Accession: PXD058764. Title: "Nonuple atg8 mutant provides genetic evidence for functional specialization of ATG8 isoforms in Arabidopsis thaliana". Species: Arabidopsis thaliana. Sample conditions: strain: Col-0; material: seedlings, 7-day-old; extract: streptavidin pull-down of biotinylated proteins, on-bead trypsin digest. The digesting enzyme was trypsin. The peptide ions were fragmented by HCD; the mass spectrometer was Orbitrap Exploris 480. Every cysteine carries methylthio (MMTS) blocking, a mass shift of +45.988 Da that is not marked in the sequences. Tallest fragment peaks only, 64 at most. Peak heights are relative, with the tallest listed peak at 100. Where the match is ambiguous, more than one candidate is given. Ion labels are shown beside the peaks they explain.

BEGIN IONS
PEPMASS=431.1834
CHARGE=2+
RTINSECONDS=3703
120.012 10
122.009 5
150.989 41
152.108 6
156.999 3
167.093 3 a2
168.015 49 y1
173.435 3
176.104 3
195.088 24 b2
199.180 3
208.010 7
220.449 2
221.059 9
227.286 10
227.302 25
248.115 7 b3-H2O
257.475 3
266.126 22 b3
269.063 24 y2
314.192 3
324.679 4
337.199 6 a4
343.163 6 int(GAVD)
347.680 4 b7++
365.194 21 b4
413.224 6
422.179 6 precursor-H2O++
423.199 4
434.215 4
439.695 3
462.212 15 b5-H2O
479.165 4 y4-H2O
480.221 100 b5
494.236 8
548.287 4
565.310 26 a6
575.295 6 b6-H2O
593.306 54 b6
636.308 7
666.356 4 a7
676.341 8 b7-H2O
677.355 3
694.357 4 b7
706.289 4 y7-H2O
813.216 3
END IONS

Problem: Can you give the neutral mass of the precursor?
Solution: (m/z − 1.00728) × 2 = 860.352 Da.

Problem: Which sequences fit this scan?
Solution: HGAVDLTC
P(correct): 0.99
Could also be: -

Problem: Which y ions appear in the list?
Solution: y1 and y2.

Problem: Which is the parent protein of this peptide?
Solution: Uncharacterized protein AT4g33940 (F17I5.130, O81762), residues 320 to 327; the same sequence is also encoded elsewhere (other genes: 4).